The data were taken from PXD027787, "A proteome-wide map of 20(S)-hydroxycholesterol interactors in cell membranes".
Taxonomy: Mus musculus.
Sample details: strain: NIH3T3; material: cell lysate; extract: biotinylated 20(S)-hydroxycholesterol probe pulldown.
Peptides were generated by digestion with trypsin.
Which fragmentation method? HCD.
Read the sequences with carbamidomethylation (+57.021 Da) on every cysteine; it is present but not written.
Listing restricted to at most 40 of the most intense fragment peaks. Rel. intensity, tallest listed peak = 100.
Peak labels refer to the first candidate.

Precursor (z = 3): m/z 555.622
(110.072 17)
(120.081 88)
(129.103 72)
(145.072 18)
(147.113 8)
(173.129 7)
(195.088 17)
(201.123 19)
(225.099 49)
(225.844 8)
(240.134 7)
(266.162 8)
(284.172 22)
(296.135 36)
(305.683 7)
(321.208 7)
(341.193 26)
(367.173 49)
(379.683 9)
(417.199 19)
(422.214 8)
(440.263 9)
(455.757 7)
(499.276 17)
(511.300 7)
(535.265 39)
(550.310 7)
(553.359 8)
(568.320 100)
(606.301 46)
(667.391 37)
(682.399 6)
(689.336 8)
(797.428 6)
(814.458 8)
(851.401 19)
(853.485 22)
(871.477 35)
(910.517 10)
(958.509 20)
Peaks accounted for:
147.113  y1 +K
284.172  y2 +H
341.193  y3 +G
440.263  y4 +V
511.300  y5 +A
568.320  y6 +G
667.391  y7 +V
814.458  y8 +F
871.477  y9 +G
958.509  y10 +S
225.099  b2 +SH
296.135  b3 +A
367.173  b4 +A
535.265  b6 +PA
606.301  b7 +A
851.401  b10 +TSG
129.103  y1-H2O
266.162  y2-H2O
797.428  y8-NH3
689.336  b8-H2O
417.199  b10-H2O 2+
195.088  int(GH)
240.134  int(AAP)
110.072  imm(H)
120.081  imm(F)
Peptide matches: {"SHAAPAATSGFVGAVGHK": 0.99}
Calculated mass: 1663.8431 Da; Bonds covered: 15 of 17; Cleavage: one end was not made by the enzyme